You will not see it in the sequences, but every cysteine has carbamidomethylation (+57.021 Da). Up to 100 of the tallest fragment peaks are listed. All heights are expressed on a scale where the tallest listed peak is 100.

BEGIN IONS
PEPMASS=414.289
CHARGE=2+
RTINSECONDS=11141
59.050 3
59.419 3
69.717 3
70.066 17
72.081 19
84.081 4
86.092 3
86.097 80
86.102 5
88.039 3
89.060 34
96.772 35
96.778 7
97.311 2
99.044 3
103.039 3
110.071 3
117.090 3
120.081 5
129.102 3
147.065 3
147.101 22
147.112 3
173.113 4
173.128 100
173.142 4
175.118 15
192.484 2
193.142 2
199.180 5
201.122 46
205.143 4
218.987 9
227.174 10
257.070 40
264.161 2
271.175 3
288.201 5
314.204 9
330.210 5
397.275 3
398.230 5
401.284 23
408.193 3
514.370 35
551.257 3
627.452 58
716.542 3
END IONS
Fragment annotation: y1 +R = 175.118 | y2 +L = 288.201 | y3 +L = 401.284 | y4 +L = 514.370 | y5 +L = 627.452 | b2 +LS = 201.122 | b3 +L = 314.204 | y2-NH3 = 271.175 | a2 = 173.128 | int LL-CO = 199.180 | int LL = 227.174 | immonium L/I = 86.097
Best match: LSLLLLR [probable]
Formula: C39H74N10O9
Backbone bonds with an ion: 5 of 6
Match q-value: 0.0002
Stretches of unproven order: L1-S2

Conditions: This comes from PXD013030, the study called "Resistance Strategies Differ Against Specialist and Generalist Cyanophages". Sample conditions: organism: Synechococcus; treatment: cyanophage infection. Proteolysis was carried out with trypsin. Spectra from Q Exactive, fragmentation method HCD.